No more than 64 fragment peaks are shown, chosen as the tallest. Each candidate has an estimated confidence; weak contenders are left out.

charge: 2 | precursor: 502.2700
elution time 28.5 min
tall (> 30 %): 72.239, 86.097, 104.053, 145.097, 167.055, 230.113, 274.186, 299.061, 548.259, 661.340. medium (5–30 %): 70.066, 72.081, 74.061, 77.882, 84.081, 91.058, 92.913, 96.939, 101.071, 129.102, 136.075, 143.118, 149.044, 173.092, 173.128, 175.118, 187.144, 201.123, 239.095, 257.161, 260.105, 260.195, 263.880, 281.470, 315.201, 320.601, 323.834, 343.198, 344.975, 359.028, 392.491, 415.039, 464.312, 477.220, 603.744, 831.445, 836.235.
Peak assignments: 175.118 y1, 477.220 y4, 548.259 y5, 661.340 y6, 831.445 y8, 173.092 b2, 230.113 b3, 343.198 b4, 74.061 a1, 145.097 a2, 315.201 a4, 86.097 immonium L/I
Possible identities:
- TAGLIAAAC[Carbamidomethyl]R - firm
Mods: carbamidomethylation on C9
Molecular formula: C41H74N14O13S
Share of listed intensity explained: 35%
Cleavages seen: 6 of 9
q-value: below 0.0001
Protein match: Octaprenyl-diphosphate synthase (ispB, A0A0K2GGN4)
Position in protein: 181-190
Order not fixed by the main ion series: T1-A2, A7-C9

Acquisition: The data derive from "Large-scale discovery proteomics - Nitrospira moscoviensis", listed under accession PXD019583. The sample was obtained from Nitrospira moscoviensis. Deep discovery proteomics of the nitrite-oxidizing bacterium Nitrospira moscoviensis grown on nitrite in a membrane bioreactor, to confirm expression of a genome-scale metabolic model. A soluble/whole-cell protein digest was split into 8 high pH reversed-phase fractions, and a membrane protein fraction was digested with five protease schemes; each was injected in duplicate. Experimental condition: run type: fraction series; strain: M-1; genome: NZ_CP011801.1; material: cells; medium: NOB mineral salts medium with nitrite; setting: membrane bioreactor, steady state; extract: soluble protein fraction, high pH reversed-phase fractionated; fraction: high pH fraction 8. The digestion used trypsin. Instrument for these spectra: Q Exactive.